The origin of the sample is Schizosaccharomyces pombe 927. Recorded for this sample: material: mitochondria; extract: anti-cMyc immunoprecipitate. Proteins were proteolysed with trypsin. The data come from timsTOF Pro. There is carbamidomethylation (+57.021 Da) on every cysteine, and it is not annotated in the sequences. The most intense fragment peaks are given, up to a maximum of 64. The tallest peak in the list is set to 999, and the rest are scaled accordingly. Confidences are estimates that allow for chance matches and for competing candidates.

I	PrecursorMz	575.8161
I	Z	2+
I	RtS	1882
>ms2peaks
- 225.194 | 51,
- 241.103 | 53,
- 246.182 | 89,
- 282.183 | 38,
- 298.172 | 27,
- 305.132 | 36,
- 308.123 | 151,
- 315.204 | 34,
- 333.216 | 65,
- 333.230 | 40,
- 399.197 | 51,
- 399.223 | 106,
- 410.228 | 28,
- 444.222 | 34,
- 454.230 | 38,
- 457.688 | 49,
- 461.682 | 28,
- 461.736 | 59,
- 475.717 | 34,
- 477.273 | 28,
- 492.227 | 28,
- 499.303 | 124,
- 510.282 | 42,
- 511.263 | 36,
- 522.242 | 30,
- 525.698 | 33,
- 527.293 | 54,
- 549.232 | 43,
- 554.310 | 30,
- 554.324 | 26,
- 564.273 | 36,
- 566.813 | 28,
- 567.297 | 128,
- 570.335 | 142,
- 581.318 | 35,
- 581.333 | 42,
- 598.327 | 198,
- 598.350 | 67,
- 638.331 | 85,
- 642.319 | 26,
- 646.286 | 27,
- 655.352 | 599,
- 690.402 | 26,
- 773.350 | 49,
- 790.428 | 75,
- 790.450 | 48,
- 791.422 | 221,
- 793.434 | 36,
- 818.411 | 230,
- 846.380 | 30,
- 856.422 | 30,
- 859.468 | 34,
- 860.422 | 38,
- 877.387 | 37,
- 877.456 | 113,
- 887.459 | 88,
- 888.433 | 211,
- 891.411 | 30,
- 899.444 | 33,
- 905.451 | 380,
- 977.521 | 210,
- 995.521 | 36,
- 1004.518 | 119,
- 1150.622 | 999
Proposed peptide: RLEQAGYSVK - very high
Molecular formula: C50H83N15O16; Theoretical neutral mass: 1149.6142 Da; Cleavages seen: 6 of 9; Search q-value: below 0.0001; Neutral mass: 1149.618 Da; Order not fixed by the main ion series: R1-Q4
Peak labels:
m/z 246.18: y2
m/z 308.12: GYS internal
m/z 315.20: y3-H2O
m/z 333.22: y3
m/z 444.22: b8-H2O(2+)
m/z 499.30: a4
m/z 527.29: b4
m/z 566.81: parent-H2O(2+)
m/z 567.30: parent-NH3(2+)
m/z 570.34: a5
m/z 598.33: b5
m/z 638.33: b6-NH3
m/z 655.35: b6
m/z 818.41: b7
m/z 877.46: a8
m/z 888.43: b8-NH3
m/z 905.45: b8
m/z 1004.52: b9
m/z 1150.62: parent